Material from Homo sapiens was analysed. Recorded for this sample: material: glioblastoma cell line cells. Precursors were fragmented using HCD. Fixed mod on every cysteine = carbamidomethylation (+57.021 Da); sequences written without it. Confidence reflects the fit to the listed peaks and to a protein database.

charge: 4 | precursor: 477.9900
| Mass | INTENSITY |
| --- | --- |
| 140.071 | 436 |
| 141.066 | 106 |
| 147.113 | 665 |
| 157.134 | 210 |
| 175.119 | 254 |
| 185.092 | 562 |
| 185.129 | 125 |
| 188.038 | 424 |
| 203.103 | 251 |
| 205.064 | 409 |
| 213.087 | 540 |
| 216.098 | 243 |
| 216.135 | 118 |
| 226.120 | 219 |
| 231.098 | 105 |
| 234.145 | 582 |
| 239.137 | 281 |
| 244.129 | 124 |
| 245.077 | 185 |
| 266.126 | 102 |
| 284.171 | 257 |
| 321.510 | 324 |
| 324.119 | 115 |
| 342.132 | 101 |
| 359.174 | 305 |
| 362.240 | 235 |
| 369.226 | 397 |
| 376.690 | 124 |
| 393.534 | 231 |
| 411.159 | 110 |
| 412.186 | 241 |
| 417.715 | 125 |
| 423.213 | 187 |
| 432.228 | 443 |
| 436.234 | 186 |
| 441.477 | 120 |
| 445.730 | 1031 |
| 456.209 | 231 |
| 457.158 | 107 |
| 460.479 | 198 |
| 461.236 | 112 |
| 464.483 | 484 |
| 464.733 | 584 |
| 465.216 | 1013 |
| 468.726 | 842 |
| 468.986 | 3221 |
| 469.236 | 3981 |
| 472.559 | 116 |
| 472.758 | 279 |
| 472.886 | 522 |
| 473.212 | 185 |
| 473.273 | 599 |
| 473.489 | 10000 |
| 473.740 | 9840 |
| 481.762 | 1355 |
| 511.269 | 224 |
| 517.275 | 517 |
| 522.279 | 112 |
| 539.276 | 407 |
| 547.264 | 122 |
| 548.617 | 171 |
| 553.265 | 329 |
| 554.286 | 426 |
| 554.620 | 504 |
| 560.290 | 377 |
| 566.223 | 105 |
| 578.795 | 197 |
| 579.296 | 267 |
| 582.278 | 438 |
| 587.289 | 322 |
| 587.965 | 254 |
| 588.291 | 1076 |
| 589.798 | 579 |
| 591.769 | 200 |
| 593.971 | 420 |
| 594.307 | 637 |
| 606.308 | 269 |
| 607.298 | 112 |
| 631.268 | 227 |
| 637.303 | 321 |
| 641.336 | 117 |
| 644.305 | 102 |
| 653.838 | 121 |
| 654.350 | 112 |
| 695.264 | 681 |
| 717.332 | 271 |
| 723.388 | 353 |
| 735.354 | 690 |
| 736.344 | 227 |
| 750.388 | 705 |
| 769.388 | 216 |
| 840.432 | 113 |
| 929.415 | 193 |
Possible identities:
* ETEDKKTDVKEEDKSK [firm]
PTMs: none | Protein match: Histone deacetylase 2 (HDAC2, Q92769) | Position in protein: 453-468 | Order taken from the database: D4-K5
Interpreted peaks:
- y1, 147.113
- a2, 203.103
- b2-H2O, 213.087
- y2-H2O, 216.135
- b2, 231.098
- y2, 234.145
- y4 2+, 239.137
- int(DK), 244.129
- int(ED), 245.077
- y8 3+, 321.510
- b3-H2O, 342.132
- y6-H2O 2+, 359.174
- y3, 362.240
- y10 3+, 393.534
- y7 2+, 432.228
- y11 3+, 436.234
- y15 4+, 445.730
- b4-H2O, 457.158
- b8-H2O 2+, 465.216
- y8-H2O 2+, 472.758
- int(DKKT), 473.273
- precursor-H2O 4+, 473.489
- precursor-NH3 4+, 473.740
- y8 2+, 481.762
- y13 3+, 517.275
- y9 2+, 539.276
- y14 3+, 560.290
- b10-H2O 2+, 578.795
- b10-H2O 2+ isotope, 579.296
- y10 2+, 589.798
- y15 3+, 593.971
- y15 3+ isotope, 594.307
- y5, 606.308
- y6, 735.354
- b8-H2O, 929.415